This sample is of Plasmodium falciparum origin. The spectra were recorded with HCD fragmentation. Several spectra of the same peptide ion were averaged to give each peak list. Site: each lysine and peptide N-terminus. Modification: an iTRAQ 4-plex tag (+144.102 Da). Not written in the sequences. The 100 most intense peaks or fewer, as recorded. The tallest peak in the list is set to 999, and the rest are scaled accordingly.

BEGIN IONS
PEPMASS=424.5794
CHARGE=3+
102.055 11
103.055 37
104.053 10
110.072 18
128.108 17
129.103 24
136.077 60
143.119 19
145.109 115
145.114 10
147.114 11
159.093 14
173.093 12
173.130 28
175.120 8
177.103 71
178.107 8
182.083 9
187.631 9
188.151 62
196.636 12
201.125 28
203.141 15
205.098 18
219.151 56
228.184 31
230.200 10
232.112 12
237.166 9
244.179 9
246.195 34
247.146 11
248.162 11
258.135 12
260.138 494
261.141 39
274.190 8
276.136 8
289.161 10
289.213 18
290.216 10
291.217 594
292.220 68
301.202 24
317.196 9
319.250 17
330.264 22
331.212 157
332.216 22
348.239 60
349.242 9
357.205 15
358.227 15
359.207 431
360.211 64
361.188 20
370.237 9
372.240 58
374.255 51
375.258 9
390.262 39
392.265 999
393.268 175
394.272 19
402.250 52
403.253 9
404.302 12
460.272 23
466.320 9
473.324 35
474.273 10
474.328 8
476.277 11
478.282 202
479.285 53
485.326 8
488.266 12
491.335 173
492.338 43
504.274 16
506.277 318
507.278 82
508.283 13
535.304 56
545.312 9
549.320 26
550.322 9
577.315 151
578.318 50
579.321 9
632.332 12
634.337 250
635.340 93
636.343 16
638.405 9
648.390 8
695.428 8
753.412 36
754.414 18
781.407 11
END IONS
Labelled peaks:
291.217: y1
392.265: y2
196.636: y2++
491.335: y3
638.405: y4
695.428: y5
260.138: b1
359.207: b2
506.277: b3
577.315: b4
634.337: b5
781.407: b6
274.190: y1-NH3
374.255: y2-H2O
187.631: y2-H2O++
473.324: y3-H2O
237.166: y3-H2O++
488.266: b3-H2O
331.212: a2
478.282: a3
549.320: a4
753.412: a6
173.130: int(VT-CO)
177.103: int(GF-CO)
201.125: int(VT)
205.098: int(GF)
219.151: int(VF-CO)
247.146: int(VF)
276.136: int(FAG)
145.109: cleaved tag
178.107: int(GF-CO) isotope
261.141: b1 isotope
292.220: y1 isotope
332.216: a2 isotope
360.211: b2 isotope
375.258: y2-H2O isotope
393.268: y2 isotope
394.272: y2 2nd isotope
474.328: y3-H2O isotope
479.285: a3 isotope
492.338: y3 isotope
507.278: b3 isotope
508.283: b3 2nd isotope
550.322: a4 isotope
578.318: b4 isotope
579.321: b4 2nd isotope
635.340: b5 isotope
636.343: b5 2nd isotope
754.414: a6 isotope
Candidate peptides: {"DVFAGFVTK": "99%"}
Modifications: only the fixed ones; Chemical formula: C55[13C]6H94N12[15N]2O15; Calculated monoisotopic mass: 1270.7165 Da; Share of listed intensity explained: 83%; Source protein: High molecular weight rhoptry protein 3 (RhopH3, Q8I395); Position in protein: 26-34; Taxon: Plasmodium falciparum; Order not fixed by the main ion series: none